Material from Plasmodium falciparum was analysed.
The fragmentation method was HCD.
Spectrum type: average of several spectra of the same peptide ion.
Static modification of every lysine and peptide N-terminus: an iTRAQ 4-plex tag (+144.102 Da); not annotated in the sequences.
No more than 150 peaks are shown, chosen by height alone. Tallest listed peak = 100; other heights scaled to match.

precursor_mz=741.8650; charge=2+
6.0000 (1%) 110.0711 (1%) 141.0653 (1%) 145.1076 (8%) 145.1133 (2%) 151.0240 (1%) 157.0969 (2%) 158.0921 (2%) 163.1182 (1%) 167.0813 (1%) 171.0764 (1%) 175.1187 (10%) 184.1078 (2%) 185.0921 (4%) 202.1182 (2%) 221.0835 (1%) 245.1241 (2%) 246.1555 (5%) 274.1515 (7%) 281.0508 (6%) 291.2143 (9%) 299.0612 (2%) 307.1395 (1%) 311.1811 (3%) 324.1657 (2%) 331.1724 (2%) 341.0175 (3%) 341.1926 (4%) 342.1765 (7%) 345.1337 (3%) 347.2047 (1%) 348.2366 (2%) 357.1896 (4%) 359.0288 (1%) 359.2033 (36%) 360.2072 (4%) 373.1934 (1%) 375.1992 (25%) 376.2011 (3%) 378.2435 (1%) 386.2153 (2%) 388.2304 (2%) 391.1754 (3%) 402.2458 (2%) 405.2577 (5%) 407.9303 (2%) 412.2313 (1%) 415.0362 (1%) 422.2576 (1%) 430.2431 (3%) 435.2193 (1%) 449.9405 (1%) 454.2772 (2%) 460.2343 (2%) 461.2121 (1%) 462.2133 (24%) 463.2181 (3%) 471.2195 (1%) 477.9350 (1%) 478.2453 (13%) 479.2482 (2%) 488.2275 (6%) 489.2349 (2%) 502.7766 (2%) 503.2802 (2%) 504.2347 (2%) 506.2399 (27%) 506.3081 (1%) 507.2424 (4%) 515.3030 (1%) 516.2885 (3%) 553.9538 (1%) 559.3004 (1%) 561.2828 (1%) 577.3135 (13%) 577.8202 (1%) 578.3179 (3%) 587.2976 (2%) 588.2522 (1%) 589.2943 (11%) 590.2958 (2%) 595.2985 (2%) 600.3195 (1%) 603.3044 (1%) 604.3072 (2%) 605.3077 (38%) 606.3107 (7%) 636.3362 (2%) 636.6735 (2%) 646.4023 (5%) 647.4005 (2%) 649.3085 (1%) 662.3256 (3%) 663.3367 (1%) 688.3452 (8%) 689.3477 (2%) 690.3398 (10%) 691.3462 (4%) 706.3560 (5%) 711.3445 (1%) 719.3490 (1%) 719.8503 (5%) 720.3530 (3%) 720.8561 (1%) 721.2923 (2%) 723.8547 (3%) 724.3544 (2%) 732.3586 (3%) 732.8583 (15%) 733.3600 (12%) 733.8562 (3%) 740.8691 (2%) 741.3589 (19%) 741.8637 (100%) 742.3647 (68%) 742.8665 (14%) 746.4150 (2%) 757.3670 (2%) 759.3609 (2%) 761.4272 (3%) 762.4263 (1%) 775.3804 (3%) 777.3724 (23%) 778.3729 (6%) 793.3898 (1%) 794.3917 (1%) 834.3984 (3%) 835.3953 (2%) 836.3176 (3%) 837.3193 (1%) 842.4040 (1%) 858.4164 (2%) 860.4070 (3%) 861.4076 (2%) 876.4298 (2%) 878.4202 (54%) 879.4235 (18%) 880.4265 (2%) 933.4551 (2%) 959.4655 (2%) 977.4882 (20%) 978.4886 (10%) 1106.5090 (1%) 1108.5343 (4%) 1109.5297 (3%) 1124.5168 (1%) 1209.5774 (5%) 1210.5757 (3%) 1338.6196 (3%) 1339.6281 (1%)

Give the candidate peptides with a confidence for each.
ETMVTSTTEPSR (confidence 0.99)

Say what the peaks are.
prec^2 = 741.8637, prec^2 M+1 = 742.3647, y8 = 878.4202, b4 = 605.3077, y3 = 359.2033, b3 = 506.2399, b2 = 375.1992, y7 = 777.3724, y9 = 977.4882, y8 M+1 = 879.4235, prec-H2O^2 = 732.8583, prec^2 M+2 = 742.8665, a3 = 478.2453, a4 = 577.3135, prec-H2O^2 M+1 = 733.3600, y5 = 589.2943, y6 = 690.3398, y1 = 175.1187, y9 M+1 = 978.4886, b5-H2O = 688.3452, whole tag = 145.1076, b1 = 274.1515, b4 M+1 = 606.3107, y3-NH3 = 342.1765, y7 M+1 = 778.3729, y11 = 1209.5774, b5 = 706.3560, a1 = 246.1555, y3-H2O = 341.1926, PS internal = 185.0921, y10 = 1108.5343, y3 M+1 = 360.2072, b2-H2O = 357.1896, b3 M+1 = 507.2424, y6 M+1 = 691.3462, a4 M+1 = 578.3179, TSTT internal = 391.1754, y8-H2O = 860.4070, b2 M+1 = 376.2011, y11 M+1 = 1210.5757, y10 M+1 = 1109.5297, prec-H2O^2 M+2 = 733.8562, b6-H2O = 775.3804, y1-NH3 = 158.0921, b7-H2O = 876.4298, y5 M+1 = 590.2958, a3 M+1 = 479.2482, b5-H2O M+1 = 689.3477, y2-NH3 = 245.1241, PS-CO internal = 157.0969, b4-H2O = 587.2976, y8 M+2 = 880.4265, y7-H2O = 759.3609, y8-H2O M+1 = 861.4076, PS-H2O internal = 167.0813, b9 = 1124.5168, a2 = 347.2047, y4-NH3 = 471.2195, b6 = 793.3898, b9-H2O = 1106.5090, b6 M+1 = 794.3917